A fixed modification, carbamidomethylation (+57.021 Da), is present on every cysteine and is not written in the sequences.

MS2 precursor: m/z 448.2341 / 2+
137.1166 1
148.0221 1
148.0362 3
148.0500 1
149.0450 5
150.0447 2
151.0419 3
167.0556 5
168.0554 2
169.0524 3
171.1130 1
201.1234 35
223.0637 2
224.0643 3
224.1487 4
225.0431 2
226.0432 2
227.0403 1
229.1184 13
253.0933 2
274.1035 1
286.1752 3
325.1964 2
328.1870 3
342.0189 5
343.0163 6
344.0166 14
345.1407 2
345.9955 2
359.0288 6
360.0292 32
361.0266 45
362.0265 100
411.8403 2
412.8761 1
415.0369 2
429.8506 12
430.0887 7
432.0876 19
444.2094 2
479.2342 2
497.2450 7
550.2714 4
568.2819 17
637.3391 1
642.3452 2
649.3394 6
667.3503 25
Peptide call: DLVPDNSK(+8)
How sure: 0.25
Competing matches: none close
Measured neutral mass: 894.454 Da
Interpreted peaks:
201.1234: a2
667.3503: y6
568.2819: y5
229.1184: b2
649.3394: y6-18
550.2714: y5-18
224.1487: y2-18
328.1870: b3
137.1166: y1-18

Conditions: Species of origin: Homo sapiens. Sample details: strain: Jurkat T cells with heavy-labelled Raji B cells; material: PD-1-OST affinity-purified complexes from cell lysate; extract: Strep-Tactin affinity purification. The proteins had been digested by trypsin. The experiment used Orbitrap Fusion Lumos as its mass spectrometer. These are deconvoluted peaks, so an ion of higher charge, the precursor included, can appear at its 1+ m/z.